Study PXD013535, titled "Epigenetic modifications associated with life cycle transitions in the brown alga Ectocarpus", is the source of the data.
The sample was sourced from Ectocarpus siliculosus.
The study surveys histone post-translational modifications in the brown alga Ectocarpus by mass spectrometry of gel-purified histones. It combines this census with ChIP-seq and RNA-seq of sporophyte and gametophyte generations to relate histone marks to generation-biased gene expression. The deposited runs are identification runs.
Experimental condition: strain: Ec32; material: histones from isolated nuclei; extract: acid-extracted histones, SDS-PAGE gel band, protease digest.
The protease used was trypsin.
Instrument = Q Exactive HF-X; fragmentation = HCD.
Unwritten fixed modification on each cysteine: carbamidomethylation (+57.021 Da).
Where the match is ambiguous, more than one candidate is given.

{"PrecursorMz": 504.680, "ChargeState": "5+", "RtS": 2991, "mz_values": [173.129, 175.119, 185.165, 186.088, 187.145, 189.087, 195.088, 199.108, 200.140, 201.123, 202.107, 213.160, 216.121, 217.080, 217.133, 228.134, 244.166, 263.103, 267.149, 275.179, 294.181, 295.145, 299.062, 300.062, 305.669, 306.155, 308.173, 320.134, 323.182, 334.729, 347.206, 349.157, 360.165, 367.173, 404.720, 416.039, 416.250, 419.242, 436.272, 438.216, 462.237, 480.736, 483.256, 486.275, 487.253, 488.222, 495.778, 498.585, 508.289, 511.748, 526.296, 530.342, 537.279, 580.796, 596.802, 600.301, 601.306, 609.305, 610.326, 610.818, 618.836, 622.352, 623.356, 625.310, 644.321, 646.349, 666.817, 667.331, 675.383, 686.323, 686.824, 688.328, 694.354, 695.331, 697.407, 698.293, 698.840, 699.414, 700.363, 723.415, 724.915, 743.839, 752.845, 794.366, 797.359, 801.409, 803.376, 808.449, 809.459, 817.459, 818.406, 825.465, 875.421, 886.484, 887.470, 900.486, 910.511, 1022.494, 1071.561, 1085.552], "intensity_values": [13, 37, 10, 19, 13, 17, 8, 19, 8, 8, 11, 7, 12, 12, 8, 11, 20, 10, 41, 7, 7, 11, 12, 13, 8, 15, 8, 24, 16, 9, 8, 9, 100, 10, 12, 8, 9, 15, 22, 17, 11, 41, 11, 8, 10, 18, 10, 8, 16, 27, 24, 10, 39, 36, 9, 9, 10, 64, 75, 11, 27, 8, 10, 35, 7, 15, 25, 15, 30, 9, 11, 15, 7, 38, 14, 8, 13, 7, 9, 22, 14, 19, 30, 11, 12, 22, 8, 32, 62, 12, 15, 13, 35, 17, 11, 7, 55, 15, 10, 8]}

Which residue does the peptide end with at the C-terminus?
K, lysine.

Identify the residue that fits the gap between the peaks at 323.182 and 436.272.
Delta = 113.090; match: leucine or isoleucine (L/I) (residue mass 113.084).

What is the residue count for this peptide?
Its length is 23 residues.

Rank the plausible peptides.
KGHLLTVTRDDLVGQYIGHTAPK 0.99

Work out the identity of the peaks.
y2 244.17
b5++ 275.18
y6++ 305.67
b3-NH3 306.16
b3 323.18
y4 416.25
b4-NH3 419.24
b4 436.27
y6 610.33
b11++ 618.84
b12++ 675.38
y7 723.42
b13++ 724.92
b15-H2O++ 808.45
b15++ 817.46
y8 886.48
y10 1071.56

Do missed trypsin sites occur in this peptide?
Cleavage did not occur after K1 and R9; the total is 2.

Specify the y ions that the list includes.
y2, y4, y6, y7, y8 and y10.

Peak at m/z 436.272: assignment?
The peak at m/z 436.272 is assigned to b4, which represents the first 4 residues (KGHL), charge 1+.